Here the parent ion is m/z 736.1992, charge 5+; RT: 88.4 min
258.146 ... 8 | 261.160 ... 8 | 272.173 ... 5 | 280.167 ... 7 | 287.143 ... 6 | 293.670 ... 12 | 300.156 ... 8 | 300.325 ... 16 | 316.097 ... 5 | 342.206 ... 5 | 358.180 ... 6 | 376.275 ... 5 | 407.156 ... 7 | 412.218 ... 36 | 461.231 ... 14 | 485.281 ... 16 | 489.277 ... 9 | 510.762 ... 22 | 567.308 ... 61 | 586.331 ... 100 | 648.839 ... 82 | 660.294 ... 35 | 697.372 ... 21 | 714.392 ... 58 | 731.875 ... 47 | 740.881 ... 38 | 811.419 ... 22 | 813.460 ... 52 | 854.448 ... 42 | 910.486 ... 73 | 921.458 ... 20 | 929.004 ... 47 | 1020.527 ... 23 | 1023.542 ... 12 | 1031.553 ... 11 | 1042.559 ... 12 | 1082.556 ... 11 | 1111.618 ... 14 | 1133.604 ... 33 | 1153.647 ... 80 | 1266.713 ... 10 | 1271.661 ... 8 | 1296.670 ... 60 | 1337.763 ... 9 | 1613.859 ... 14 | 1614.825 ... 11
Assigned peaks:
1153.65  y10
1266.71  y11 +I
1337.76  y12 +A
929.00  y17^2
1042.56  y19^2 +NI
921.46  b8
461.23  b8^2
1020.53  b9 +V
510.76  b9^2
1133.60  b10 +L
567.31  b10^2
1296.67  b11 +Y
648.84  b11^2
697.37  b12^2 +P
740.88  b13^2 +S
854.45  b15^2 +LN
731.88  b13-H2O^2
258.15  int EK
300.16  int DLA
407.16  int GSFD
412.22  int PSLN
Candidate peptides: {"TLSHRNPDVLYPSLNIGSFDLAIPEKIDDLVPK": 0.90}
Monoisotopic mass: 3675.9512 Da; Explained intensity: 57%; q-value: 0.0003; Source protein: Alpha-1,3/1,6-mannosyltransferase ALG2 (Alg2, Q9DBE8); Protein positions: 190-222; Observed mass: 3675.960 Da

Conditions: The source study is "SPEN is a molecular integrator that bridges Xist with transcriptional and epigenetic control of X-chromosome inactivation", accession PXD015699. Biological source: Mus musculus. The enzyme used for digestion was trypsin. Which instrument and fragmentation? Q Exactive HF-X and HCD.